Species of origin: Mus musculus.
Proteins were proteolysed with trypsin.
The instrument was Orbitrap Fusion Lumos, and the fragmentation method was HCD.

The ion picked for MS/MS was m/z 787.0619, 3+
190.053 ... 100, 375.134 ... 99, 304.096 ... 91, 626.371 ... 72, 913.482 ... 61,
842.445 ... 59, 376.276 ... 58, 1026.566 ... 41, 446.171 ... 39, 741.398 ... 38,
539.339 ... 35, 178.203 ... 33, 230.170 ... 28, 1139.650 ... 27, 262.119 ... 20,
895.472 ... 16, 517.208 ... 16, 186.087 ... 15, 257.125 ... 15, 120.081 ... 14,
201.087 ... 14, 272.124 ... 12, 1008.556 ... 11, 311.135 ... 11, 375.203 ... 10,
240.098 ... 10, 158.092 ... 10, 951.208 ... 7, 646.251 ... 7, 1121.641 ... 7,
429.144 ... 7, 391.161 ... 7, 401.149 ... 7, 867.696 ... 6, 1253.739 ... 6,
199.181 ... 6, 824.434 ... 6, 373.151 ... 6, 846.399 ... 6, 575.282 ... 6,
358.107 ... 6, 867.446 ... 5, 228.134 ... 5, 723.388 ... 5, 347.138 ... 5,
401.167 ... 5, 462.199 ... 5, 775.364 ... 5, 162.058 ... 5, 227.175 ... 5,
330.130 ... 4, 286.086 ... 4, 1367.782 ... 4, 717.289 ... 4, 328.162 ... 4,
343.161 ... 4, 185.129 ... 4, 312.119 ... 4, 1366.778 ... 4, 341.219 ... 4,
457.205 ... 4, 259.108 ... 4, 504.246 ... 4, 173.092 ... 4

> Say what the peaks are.
376.276 [y1]; 539.339 [y2]; 626.371 [y3]; 741.398 [y4]; 842.445 [y5]; 913.482 [y6]; 1026.566 [y7]; 1139.650 [y8]; 1366.778 [y10]; 190.053 [b1]; 304.096 [b2]; 375.134 [b3]; 446.171 [b4]; 517.208 [b5]; 646.251 [b6]; 717.289 [b7]; 723.388 [y4-18]; 824.434 [y5-18]; 895.472 [y6-18]; 1008.556 [y7-18]; 1121.641 [y8-18]; 240.098 [b2-64]; 286.086 [b2-18]; 311.135 [b3-64]; 358.107 [b3-17]; 429.144 [b4-17]; 162.058 [a1]; 347.138 [a3]; 158.092 [int(NA-28)]; 173.092 [int(AT)]; 185.129 [int(LA)]; 186.087 [int(NA)]; 199.181 [int(IL-28)]; 201.087 [int(AE)]; 227.175 [int(IL)]; 228.134 [int(NI)]; 257.125 [int(NAA)]; 262.119 [int(FN)]; 272.124 [int(AAE)]; 312.119 [int(EAE-18)]; 328.162 [int(NAAA)]; 330.130 [int(EAE)]; 341.219 [int(NIL)]; 343.161 [int(AAAE)]; 373.151 [int(EFN-18)]; 375.203 [int(FNI)]; 391.161 [int(EFN)]; 401.167 [int(AEAE)]; 462.199 [int(AEFN)]; 504.246 [int(EFNI)]; 120.081 [imm F]; 230.170 [cleaved tag]; 1367.782 [y10 iso1]

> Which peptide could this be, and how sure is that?
[Acetyl]-M[Oxidation]NAAAEAEFNILLATDSYK[TMT6plex] (99%)

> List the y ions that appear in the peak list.
y1, y2, y3, y4, y5, y6, y7, y8 and y10.

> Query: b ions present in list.
b1, b2, b3, b4, b5, b6 and b7.

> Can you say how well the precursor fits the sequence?
Against the calculated m/z of 787.0611, the error is +1.0 ppm.

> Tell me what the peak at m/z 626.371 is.
m/z 626.371 represents y3, namely the last 3 residues (SYK), charge 1+.